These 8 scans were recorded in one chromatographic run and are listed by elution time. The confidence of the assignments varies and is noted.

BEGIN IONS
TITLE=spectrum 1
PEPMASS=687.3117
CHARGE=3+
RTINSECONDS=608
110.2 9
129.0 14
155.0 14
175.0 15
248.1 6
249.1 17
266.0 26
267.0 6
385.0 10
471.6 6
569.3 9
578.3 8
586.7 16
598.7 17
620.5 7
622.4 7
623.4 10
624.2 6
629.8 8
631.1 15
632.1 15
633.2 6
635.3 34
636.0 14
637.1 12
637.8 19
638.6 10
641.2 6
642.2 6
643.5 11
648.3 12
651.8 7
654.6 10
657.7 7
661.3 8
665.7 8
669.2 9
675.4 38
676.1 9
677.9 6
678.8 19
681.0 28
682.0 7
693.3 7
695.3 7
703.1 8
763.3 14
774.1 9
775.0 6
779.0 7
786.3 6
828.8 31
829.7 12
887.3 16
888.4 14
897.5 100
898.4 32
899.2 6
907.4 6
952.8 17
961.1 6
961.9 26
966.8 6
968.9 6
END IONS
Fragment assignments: nothing assigned
Peptide call: no confident match

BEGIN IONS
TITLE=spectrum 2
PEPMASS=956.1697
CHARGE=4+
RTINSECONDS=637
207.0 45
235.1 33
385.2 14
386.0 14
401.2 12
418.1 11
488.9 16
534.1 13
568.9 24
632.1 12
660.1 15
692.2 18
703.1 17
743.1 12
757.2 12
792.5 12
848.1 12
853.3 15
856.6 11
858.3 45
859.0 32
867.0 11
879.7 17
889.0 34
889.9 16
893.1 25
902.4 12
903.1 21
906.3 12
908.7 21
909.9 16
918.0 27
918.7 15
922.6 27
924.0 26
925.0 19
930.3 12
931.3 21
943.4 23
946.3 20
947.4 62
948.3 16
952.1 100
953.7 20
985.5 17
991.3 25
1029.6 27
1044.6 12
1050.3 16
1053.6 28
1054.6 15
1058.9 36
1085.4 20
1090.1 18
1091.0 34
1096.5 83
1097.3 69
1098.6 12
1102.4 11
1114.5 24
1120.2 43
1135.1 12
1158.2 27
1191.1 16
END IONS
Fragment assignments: nothing assigned
Peptide call: unknown

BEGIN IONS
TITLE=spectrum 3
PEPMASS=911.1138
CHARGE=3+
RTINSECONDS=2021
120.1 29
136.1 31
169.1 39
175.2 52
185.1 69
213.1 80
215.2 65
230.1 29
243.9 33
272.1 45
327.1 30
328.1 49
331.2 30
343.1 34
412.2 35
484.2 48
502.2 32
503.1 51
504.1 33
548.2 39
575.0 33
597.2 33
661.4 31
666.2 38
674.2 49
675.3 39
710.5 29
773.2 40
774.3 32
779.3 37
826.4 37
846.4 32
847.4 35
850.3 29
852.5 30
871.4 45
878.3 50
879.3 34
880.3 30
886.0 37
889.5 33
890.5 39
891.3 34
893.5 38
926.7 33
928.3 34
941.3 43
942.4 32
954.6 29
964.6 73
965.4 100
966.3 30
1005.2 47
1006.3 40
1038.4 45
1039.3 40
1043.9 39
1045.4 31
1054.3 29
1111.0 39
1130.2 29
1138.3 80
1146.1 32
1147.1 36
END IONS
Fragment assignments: nothing assigned
Peptide call: no reliable match

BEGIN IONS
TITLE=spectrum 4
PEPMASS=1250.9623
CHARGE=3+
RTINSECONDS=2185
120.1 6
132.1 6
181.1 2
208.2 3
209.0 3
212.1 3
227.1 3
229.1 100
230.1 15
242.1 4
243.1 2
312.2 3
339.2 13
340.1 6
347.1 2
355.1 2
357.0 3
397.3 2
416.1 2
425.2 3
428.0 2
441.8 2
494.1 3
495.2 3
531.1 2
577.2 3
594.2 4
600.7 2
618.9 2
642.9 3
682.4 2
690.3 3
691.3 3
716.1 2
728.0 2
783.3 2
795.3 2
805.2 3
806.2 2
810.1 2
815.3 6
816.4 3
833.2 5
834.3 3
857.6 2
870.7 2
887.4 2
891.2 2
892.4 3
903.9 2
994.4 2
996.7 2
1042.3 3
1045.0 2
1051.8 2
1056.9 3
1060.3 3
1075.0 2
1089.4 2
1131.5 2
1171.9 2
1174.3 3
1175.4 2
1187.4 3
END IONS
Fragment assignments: nothing assigned
Peptide call: none found

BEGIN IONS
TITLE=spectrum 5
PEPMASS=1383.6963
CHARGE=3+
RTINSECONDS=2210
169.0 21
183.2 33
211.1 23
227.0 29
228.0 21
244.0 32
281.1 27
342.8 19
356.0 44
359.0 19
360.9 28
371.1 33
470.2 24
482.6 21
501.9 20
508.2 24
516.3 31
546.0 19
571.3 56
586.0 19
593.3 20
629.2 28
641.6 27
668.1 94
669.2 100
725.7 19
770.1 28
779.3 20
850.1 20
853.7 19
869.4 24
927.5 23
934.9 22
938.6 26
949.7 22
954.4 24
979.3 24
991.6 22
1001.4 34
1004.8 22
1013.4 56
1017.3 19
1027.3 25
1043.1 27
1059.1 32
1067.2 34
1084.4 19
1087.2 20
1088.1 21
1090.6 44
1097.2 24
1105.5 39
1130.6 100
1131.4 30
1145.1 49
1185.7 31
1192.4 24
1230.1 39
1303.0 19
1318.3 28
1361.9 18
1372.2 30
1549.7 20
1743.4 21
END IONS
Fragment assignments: nothing assigned
Peptide call: no confident match

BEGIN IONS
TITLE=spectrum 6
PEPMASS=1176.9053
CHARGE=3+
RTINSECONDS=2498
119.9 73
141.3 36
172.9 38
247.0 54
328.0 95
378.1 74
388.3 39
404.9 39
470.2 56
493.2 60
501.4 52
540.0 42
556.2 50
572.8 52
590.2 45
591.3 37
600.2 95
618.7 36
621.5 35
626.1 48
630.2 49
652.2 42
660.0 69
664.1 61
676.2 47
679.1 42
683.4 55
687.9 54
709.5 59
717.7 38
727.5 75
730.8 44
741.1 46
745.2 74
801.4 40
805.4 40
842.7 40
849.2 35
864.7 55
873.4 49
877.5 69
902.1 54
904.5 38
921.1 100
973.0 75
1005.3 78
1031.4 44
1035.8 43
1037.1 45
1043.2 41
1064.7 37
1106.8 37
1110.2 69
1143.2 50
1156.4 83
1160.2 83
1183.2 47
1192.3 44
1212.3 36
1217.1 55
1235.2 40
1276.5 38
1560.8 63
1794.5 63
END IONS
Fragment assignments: nothing assigned
Peptide call: no reliable match

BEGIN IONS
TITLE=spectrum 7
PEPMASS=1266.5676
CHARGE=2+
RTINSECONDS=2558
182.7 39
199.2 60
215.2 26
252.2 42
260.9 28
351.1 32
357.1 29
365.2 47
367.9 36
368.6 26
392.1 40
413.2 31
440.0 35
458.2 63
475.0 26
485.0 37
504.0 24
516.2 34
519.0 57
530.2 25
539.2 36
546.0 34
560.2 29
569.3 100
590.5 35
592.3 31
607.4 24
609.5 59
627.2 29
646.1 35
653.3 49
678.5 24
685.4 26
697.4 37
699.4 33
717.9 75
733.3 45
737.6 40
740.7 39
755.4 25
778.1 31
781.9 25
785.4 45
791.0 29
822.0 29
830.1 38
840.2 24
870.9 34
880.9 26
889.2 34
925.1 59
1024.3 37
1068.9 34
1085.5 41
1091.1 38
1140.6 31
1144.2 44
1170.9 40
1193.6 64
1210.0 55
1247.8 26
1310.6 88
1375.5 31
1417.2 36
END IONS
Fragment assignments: nothing assigned
Peptide call: none found

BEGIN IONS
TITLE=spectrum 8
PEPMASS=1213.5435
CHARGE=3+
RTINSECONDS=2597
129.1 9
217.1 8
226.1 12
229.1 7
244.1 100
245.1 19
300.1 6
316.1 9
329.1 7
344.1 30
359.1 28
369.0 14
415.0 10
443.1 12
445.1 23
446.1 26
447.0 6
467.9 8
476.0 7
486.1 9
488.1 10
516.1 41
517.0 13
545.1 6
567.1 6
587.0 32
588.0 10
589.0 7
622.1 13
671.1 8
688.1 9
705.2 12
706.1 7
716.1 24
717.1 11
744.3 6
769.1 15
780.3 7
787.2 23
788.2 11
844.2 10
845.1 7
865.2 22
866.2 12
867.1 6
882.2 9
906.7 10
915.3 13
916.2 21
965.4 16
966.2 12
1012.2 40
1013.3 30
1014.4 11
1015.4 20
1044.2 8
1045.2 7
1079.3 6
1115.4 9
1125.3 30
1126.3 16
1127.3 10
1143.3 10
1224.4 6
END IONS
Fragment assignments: nothing assigned
Peptide call: no peptide assigned

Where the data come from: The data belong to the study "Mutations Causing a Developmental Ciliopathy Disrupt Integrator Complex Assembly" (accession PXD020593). Species listed for the study: Drosophila melanogaster and Homo sapiens. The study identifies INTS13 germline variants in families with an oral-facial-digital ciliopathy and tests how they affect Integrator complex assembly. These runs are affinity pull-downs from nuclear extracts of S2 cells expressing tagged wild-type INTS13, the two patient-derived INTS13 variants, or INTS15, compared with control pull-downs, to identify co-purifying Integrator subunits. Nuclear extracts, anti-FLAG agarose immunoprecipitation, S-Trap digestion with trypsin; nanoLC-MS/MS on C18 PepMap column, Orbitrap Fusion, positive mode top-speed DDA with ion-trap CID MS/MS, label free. Recorded for this sample: strain: S2. Enzyme: trypsin. Acquisition instrument: Orbitrap Fusion. The fragment scans are low resolution (about ±0.5 m/z).